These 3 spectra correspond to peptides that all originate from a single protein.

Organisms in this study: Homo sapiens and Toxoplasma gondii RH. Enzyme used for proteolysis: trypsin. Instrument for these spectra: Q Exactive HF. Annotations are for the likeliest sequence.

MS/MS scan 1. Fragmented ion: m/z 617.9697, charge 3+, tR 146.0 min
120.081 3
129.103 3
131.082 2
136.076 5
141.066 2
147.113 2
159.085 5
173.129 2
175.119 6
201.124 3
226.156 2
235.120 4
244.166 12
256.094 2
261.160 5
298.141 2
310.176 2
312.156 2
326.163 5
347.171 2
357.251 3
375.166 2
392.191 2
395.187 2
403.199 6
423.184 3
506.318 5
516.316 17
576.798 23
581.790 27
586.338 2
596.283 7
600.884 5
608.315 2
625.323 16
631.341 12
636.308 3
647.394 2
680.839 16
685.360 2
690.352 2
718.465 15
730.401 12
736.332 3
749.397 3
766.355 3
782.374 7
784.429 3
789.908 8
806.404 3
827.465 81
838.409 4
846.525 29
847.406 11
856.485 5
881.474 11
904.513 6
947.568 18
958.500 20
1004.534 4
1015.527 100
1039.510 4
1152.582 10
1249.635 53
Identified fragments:
ion	m/z
y1	175.119
y4	516.316
y5	631.341
y6	730.401
y7	827.465
y8	958.500
y9	1015.527
y10	1152.582
y10^2	576.798
y11	1249.635
y11^2	625.323
y14^2	789.908
y15^2	847.406
y12-18^2	680.839
y15-18^2	838.409
b2-18	141.066
b3-18	256.094
a2	131.082
int SI-28	173.129
int SI	201.124
int PH	235.120
int PVD	312.156
int PHGM	423.184
Top hit: GTDSIEPHGMPVDLLDR
Estimated probability: 99%

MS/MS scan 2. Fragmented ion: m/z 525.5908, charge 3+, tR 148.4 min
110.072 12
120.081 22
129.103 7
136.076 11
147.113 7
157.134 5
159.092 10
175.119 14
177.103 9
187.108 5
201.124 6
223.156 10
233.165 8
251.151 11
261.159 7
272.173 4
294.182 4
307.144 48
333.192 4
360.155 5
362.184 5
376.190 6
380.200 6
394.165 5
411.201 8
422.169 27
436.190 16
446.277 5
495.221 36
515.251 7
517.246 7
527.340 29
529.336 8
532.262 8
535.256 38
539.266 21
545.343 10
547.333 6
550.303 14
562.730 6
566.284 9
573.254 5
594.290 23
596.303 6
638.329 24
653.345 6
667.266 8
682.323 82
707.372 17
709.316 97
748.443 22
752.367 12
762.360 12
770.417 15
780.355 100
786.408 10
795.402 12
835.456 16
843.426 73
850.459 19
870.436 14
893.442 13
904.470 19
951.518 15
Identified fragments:
ion	m/z
y1	147.113
y2	307.144
y3	422.169
y4	535.256
y5	682.323
y6	795.402
b2	251.151
b4	495.221
b5	594.290
b6	709.316
b7	780.355
b8	893.442
y1-18	129.103
y4-18	517.246
y9-17^2	532.262
b3-18	362.184
a2	223.156
int LF-28	233.165
int LF	261.159
int FLD	376.190
imm(H)	110.072
imm(F)	120.081
Top hit: HIEDVDALFLDC(cam)K
Estimated probability: 99%

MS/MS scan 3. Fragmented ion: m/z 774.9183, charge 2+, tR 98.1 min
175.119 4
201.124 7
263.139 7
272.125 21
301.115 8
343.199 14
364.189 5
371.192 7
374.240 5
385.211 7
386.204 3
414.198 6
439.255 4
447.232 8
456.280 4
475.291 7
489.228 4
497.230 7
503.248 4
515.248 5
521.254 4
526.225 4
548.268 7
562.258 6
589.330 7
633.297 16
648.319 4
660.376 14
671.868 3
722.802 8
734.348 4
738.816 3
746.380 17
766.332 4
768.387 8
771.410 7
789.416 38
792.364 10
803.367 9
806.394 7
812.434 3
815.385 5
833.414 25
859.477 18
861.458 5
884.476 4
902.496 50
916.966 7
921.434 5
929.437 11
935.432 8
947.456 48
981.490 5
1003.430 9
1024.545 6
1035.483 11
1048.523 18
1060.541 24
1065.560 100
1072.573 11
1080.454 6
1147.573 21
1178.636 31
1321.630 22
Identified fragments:
ion	m/z
y4	374.240
y5	475.291
y6	589.330
y7	660.376
y8	789.416
y9	902.496
y10	1065.560
y11	1178.636
b3	272.125
b4	371.192
y8-18	771.410
y8-18^2	386.204
y9-18	884.476
y10-17	1048.523
a4	343.199
int GDVI	385.211
Top hit: VGDVIYIEANTGAVK
Estimated probability: 99%
Likely co-fragmented peptide: DISSSLNSLADSNAR, 2+, precursor 775.38. Ions: y1 175.119, y4 447.232, y5 562.258, y6 633.297, y7 746.380, y8 833.414, y9 947.456, y10 1060.541, y11 1147.573, y13 1321.630

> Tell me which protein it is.
RuvB-like helicase (BN1205_070360, B6KS88, Toxoplasma gondii).

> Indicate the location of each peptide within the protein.
VGDVIYIEANTGAVK (224-238), GTDSIEPHGMPVDLLDR (377-393), HIEDVDALFLDCK (465-477).

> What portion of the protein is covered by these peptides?
They account for 45 of the protein's 492 residues (9%).